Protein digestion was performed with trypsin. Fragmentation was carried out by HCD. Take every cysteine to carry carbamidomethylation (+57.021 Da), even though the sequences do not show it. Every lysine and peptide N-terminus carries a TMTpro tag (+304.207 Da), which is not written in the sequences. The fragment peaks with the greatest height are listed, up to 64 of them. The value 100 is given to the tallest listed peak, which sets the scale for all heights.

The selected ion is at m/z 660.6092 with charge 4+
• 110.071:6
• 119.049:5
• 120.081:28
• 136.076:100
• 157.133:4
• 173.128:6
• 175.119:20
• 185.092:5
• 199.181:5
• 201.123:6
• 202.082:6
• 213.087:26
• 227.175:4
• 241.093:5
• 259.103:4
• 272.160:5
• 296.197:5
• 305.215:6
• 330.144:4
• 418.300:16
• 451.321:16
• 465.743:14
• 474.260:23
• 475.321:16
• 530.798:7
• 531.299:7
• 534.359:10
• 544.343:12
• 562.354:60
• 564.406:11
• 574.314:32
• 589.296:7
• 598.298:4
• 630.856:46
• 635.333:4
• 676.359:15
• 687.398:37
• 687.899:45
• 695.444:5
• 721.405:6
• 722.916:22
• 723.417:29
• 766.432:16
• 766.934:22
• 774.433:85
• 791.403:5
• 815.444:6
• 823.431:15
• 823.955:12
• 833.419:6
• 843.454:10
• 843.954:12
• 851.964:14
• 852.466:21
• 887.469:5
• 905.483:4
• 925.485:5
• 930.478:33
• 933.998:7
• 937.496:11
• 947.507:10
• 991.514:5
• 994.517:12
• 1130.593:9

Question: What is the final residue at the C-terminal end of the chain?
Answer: R, that is, arginine.

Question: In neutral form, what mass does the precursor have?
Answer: The neutral mass is 2638.408 Da, from (m/z − 1.00728) × 4.

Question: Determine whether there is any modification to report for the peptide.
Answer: The answer is no.

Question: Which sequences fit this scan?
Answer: LGSPDYGNSALLSLPGYRPTTR
P(correct): 99%

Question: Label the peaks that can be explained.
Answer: 136.076 is imm(Y); 173.128 is int LS-CO; 175.119 is y1; 185.092 is int SP; 199.181 is int LL-CO; 201.123 is int LS; 202.082 is int NS; 213.087 is int PD; 227.175 is int LL; 241.093 is int GNS-H2O; 259.103 is int GNS; 272.160 is int SAL; 305.215 is cleaved tag; 418.300 is b1; 465.743 is y8-NH3^2; 475.321 is b2; 530.798 is y9^2; 531.299 is y9^2+i; 534.359 is a3; 544.343 is b3-H2O; 562.354 is b3; 574.314 is y10^2; 630.856 is y11^2; 687.398 is y12^2; 687.899 is y12^2+i; 722.916 is y13^2; 723.417 is y13^2+i; 766.432 is y14^2; 766.934 is y14^2+i; 774.433 is b5; 833.419 is y7-NH3; 843.454 is y16-NH3^2; 843.954 is y16-NH3^2+i; 851.964 is y16^2; 852.466 is y16^2+i; 930.478 is y8-NH3; 937.496 is b6; 947.507 is y8; 994.517 is b7; 1130.593 is y10-NH3

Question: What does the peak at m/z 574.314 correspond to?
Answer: The identity of the m/z 574.314 peak is y10^2: the last 10 residues (SLPGYRPTTR), charge 2+.

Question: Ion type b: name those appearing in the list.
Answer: b1, b2, b3, b5, b6 and b7.